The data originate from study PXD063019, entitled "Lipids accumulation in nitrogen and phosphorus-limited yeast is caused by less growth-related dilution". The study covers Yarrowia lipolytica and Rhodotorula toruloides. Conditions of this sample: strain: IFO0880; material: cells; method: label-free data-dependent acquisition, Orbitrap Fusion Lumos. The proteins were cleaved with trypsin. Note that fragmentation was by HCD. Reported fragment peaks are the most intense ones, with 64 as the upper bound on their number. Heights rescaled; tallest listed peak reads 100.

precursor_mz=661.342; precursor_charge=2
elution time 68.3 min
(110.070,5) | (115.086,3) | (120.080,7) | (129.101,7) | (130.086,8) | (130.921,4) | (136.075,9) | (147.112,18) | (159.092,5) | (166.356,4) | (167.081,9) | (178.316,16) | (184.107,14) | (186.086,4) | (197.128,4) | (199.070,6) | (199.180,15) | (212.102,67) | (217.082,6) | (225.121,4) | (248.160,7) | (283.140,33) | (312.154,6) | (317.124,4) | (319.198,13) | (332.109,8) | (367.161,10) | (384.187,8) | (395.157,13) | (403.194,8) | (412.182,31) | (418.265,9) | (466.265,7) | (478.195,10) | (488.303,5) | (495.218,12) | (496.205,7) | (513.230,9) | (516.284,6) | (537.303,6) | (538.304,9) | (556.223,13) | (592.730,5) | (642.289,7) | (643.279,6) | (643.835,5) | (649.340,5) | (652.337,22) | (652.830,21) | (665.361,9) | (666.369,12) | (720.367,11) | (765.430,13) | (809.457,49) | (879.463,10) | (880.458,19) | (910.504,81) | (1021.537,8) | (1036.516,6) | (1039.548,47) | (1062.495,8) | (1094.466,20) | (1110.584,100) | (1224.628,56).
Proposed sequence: PNAETFPFSAIK
Match confidence: confident
Mods: none | Formula: C62H92N14O18 | Matched intensity: 68% | Bonds covered: 8 of 11 | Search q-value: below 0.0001 | Neutral mass: 1320.669 Da | Order taken from the database: F6-F8, S9-A10
Fragment assignments: 1110.584 y10; 910.504 y8; 212.102 b2; 1224.628 y11; 809.457 y7; 1039.548 y9; 283.140 b3; 412.182 b4; 652.337 precursor-H2O++; 652.830 precursor-NH3++; 147.112 y1; 184.107 a2; 395.157 b4-NH3; 495.218 b5-H2O; 418.265 y4; 513.230 b5; 384.187 a4; 1062.495 b10; 130.086 y1-NH3; 1021.537 y9-H2O; 496.205 b5-NH3; 120.080 F immonium; 129.101 y1-H2O; 642.289 b6-H2O; 643.279 b6-NH3; 516.284 internal-PFSAI; 186.086 internal-NA